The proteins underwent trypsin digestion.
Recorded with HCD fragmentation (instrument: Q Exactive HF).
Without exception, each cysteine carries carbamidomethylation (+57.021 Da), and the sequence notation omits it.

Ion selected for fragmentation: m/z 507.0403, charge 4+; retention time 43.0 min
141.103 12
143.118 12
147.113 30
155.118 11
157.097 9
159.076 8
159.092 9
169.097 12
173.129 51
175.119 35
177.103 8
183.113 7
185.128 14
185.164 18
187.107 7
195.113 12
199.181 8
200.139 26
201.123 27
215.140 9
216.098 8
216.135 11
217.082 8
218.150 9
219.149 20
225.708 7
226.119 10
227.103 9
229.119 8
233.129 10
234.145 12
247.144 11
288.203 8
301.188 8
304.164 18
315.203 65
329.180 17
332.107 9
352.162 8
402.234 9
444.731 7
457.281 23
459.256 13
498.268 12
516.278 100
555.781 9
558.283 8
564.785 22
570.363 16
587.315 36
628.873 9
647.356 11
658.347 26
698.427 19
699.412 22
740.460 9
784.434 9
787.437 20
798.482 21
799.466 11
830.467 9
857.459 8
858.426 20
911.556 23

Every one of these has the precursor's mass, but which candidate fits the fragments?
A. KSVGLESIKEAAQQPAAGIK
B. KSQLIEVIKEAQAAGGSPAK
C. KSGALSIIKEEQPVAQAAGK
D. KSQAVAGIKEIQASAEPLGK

Best fit: B

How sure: 0.99
Interpreted peaks: 147.113 [y1], 218.150 [y2], 315.203 [y3], 402.234 [y4], 459.256 [y5], 516.278 [y6], 587.315 [y7], 658.347 [y8], 857.459 [y10], 216.135 [b2], 457.281 [b4], 570.363 [b5], 699.412 [b6], 798.482 [b7], 911.556 [b8], 200.139 [y2-H2O], 201.123 [y2-NH3], 498.268 [y6-H2O], 141.103 [internal-PA-CO], 169.097 [internal-PA], 216.098 [internal-SQ], 229.119 [internal-EV], 329.180 [internal-SQL]